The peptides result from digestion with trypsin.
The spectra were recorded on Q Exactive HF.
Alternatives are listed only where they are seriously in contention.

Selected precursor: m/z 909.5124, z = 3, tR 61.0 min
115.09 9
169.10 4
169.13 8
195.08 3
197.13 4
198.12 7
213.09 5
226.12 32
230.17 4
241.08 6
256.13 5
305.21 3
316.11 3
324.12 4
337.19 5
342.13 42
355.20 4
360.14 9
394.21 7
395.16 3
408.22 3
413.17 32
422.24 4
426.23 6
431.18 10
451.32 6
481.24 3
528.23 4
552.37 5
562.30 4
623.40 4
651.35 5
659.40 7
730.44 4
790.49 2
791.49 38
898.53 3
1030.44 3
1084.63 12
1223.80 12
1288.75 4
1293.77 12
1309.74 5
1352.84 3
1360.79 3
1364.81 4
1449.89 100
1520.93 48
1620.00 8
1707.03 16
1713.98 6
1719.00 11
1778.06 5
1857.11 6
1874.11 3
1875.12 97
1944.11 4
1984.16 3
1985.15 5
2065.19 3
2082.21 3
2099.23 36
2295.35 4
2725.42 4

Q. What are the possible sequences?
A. (ac)-SETAPVPQPASVAPEK(tmtpro)PAATK(tmtpro)
Confidence: very high, 99%

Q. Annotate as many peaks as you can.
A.
mz,ion
169.10,internal AP
169.13,internal PV-28
197.13,internal PV
198.12,internal PQ-28
226.12,internal PQ
241.08,b2-18
256.13,internal PAS
305.21,intact tag
342.13,b3-18
355.20,internal PASV
360.14,b3
394.21,internal PQPA
413.17,b4-18
422.24,internal PVPQ
426.23,internal PASVA
431.18,b4
451.32,y1
481.24,internal PQPAS
528.23,b5
552.37,y2
623.40,y3
659.40,internal PEK(tmtpro)
730.44,internal APEK(tmtpro)
791.49,y5
898.53,internal PEK(tmtpro)PAA
1223.80,y6
1352.84,y7
1449.89,y8
1520.93,y9
1620.00,y10
1707.03,y11
1778.06,y12
1857.11,y13-18
1875.12,y13
1985.15,y14-18
2082.21,y15-18